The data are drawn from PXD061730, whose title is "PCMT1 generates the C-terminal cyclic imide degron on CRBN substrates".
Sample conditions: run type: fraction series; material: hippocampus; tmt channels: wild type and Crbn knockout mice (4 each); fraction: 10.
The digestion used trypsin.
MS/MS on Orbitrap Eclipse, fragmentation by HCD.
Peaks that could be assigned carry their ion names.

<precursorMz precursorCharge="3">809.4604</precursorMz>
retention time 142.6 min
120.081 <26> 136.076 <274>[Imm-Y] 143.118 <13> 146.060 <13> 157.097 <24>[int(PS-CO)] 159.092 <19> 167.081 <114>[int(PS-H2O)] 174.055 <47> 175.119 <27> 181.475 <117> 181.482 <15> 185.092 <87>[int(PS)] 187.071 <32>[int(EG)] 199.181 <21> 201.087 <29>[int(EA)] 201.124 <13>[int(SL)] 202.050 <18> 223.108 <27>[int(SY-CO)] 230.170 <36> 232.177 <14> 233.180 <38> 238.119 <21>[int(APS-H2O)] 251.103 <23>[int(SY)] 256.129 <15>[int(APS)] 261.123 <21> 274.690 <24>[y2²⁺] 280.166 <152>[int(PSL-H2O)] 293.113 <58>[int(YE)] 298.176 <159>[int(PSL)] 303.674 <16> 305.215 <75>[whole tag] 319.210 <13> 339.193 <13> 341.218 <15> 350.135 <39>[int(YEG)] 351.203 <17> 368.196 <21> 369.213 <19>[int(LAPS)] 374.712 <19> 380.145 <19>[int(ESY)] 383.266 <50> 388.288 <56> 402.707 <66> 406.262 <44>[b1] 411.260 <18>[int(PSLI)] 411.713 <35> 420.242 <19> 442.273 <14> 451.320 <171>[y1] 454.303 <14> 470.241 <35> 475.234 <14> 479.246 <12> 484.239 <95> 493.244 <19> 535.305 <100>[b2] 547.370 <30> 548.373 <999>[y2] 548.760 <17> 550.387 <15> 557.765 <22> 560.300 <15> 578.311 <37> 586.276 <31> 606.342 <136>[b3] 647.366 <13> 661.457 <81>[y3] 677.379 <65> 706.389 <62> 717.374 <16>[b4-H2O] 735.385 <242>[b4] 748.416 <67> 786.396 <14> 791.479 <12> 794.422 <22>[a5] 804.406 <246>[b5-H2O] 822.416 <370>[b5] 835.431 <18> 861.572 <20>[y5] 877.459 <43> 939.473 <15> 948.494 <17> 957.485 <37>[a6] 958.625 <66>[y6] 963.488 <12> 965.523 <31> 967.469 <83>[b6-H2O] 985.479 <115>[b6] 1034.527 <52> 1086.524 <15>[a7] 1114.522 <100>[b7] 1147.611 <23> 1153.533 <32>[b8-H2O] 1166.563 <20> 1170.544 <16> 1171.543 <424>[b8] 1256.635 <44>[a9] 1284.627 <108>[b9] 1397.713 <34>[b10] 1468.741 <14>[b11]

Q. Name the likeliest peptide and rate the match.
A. [TMTpro]-TEAESYEGLLAPSLIPK[TMTpro], 99%

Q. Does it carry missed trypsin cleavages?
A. Missed cleavages: none.

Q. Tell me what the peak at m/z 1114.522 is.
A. Ion: b7. m/z: 1114.522. Corresponds to the first 7 residues (TEAESYE), charge 1+.

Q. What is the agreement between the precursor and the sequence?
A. Using the theoretical m/z of 809.4607, one obtains an error of -0.3 ppm.

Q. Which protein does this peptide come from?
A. ATP-binding cassette sub-family C member 8 (ABCC8, Q09428, Homo sapiens), residues 1320 to 1336; number of other genes with the same peptide: 2.